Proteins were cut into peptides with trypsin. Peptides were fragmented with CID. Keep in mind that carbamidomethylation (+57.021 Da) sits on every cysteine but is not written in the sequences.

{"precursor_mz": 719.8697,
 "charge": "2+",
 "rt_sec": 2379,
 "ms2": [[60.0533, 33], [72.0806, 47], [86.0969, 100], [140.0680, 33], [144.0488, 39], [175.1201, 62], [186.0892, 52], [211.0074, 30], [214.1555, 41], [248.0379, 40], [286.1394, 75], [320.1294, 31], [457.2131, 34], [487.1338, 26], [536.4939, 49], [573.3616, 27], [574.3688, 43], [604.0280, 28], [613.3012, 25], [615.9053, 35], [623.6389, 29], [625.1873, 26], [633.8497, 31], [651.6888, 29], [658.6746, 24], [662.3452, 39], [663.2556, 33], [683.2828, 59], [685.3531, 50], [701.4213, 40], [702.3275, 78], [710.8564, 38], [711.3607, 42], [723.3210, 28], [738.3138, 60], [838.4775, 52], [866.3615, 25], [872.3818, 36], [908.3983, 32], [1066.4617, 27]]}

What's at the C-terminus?
The residue is arginine (R).

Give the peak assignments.
72.0806 -> immonium V; 86.0969 -> immonium L/I; 175.1201 -> y1; 286.1394 -> b3; 573.3616 -> y5; 633.8497 -> y11^2; 662.3452 -> y12^2; 701.4213 -> y6; 710.8564 -> p-H2O^2; 711.3607 -> p-NH3^2; 738.3138 -> b7; 838.4775 -> y7; 866.3615 -> b8; 1066.4617 -> b10

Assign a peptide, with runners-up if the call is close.
1. DGLGEEHQSLVVR | 0.99

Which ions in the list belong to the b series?
b3, b7, b8 and b10.

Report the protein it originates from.
Uncharacterized protein (HFX_0932, I3R341), residues 18 to 30.